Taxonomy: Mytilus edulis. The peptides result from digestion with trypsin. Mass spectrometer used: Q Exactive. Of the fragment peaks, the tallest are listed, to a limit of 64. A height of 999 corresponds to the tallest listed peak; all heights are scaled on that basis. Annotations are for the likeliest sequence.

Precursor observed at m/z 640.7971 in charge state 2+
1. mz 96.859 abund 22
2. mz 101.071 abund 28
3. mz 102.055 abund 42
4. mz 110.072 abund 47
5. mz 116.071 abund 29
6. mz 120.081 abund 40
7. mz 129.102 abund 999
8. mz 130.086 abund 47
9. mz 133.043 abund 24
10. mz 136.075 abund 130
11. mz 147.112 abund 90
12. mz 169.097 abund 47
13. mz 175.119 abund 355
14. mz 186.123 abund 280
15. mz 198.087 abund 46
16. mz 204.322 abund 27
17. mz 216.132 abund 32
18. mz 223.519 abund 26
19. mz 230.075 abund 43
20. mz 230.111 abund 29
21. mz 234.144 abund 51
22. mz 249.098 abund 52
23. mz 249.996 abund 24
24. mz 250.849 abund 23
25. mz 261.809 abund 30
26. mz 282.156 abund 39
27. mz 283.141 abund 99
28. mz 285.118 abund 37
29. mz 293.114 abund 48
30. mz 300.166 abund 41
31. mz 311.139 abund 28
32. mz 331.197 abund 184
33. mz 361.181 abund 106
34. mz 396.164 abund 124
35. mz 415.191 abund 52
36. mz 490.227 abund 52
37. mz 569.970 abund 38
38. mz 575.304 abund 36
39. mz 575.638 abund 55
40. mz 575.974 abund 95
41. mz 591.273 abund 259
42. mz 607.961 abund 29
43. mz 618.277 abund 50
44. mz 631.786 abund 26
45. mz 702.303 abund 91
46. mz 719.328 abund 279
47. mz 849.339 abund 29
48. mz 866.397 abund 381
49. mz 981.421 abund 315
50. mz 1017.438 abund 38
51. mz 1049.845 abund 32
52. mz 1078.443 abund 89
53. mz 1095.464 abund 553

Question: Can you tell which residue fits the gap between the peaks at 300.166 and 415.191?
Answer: Delta = 115.025; match: aspartate (D) (residue mass 115.027).

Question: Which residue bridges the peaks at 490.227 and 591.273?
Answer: With a residue mass of 101.048, threonine (T) matches the gap of 101.046.

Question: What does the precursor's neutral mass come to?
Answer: In daltons, 1279.580, from (m/z − 1.00728) × 2.

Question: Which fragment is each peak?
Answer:
175.119 y1 +R
361.181 y3 +AD
490.227 y4 +E
591.273 y5 +T
719.328 y6 +Q
866.397 y7 +F
981.421 y8 +D
1095.464 y9 +N
186.123 b2 +GK
300.166 b3 +N
415.191 b4 +D
702.303 y6-NH3
1078.443 y9-NH3
169.097 b2-NH3
282.156 b3-H2O
283.141 b3-NH3
631.786 prec-H2O++
230.075 internal ND
230.111 internal QT
101.071 imm Q
102.055 imm E
120.081 imm F

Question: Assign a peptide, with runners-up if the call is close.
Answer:
  GKNDFQTEADR - 99%

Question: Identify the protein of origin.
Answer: 3'(2'),5'-bisphosphate nucleotidase 1 (MEDL_40143, A0A8S3TD23), residues 41 to 51.

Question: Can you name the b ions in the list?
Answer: b2, b3 and b4.